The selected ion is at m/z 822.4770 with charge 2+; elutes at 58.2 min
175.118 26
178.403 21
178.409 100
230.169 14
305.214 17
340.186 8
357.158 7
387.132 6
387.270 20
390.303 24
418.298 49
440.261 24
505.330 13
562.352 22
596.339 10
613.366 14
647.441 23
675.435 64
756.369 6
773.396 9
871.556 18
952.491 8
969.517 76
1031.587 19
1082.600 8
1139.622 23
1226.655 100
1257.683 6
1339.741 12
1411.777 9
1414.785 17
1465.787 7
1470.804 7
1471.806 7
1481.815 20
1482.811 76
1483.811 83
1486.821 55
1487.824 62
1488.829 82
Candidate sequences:
1. (+304.21)-ISGLPVC(+57.02)PELVR, probability 99%
Formula: C67[13C]7H127N17[15N]2O20S; Monoisotopic mass: 1642.9401 Da; Precursor error: -0.4 ppm; Bond coverage: 8 of 11; Source protein: DNA helicase MCM9 (MCM9, Q9NXL9); Stretches of unproven order: P5-V6, P8-E9, L10-V11
Peak annotations: 175.118: y1+ +R | 387.270: y3+ +LV | 613.366: y5+ +PE | 773.396: y6+ +C(+57.02) | 969.517: y8+ +PV | 1082.600: y9+ +L | 1139.622: y10+ +G | 1226.655: y11+ +S | 418.298: b1+ +(+304.21)-I | 505.330: b2+ +S | 562.352: b3+ +G | 675.435: b4+ +L | 871.556: b6+ +PV | 1031.587: b7+ +C(+57.02) | 1257.683: b9+ +PE | 596.339: y5-NH3+ | 756.369: y6-NH3+ | 952.491: y8-NH3+ | 390.303: a1+ | 647.441: a4+ | 340.186: int PEL | 357.158: int PVC(+57.02) | 387.132: int C(+57.02)PE | 305.214: whole tag

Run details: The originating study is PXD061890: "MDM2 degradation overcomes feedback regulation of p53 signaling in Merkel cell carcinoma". The specimen is from Homo sapiens. Digest: trypsin. Acquisition details: instrument Orbitrap Fusion Lumos, fragmentation HCD.